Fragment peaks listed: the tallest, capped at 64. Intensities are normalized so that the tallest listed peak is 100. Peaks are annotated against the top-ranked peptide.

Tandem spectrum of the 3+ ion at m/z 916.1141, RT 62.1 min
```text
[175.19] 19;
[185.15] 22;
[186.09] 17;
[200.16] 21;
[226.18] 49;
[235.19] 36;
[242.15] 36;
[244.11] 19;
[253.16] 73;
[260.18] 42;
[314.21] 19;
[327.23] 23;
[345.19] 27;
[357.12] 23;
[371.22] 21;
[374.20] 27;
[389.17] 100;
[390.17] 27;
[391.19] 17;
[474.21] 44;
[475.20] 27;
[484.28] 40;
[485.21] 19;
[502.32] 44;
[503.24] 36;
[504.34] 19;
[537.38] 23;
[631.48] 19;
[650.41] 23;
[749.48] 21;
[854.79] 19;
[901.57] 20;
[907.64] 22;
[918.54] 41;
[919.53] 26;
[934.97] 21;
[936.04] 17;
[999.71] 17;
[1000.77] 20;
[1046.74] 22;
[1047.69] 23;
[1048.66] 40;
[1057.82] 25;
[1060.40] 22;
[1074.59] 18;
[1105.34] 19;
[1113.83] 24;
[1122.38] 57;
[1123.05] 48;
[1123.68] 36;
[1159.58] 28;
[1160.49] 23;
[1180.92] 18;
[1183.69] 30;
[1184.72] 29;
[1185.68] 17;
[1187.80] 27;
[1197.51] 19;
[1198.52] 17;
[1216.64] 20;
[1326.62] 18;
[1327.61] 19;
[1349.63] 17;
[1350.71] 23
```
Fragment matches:
1122.38: y19^2
260.18: y2
484.28: b12^3
1048.66: y18-H2O^2 or b18^2
242.15: y2-H2O
235.19: a2
1183.69: y10
374.20: y3
1057.82: y18^2
537.38: y4
650.41: y5
357.12: y3-NH3
1046.74: y9
934.97: y16^2
749.48: y6
999.71: b17^2
Candidates, best first:
1. FDKIEDMAMMTHLHEPAVLYNLK (confidence 99%)
PTMs: none
Chemical formula: C123H192N30O35S3
Calculated mass: 2745.3329 Da
Intensity explained: 27%
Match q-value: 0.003
Organism: Homo sapiens
Observed mass: 2745.320 Da
Stretches of unproven order: F1-I4, D6-M7, A8-H12, E15-A17, L22-K23

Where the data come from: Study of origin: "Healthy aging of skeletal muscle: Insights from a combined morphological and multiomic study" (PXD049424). Sample: Homo sapiens. The sample: material: skeletal muscle biopsy; clinical group: healthy (no neuromuscular disorder); extract: whole tissue protein lysate, tryptic digest. Protease for the digest: trypsin. Mass spectrometer Orbitrap Fusion Lumos, fragmentation HCD. The fragment scans are low resolution (about ±0.5 m/z).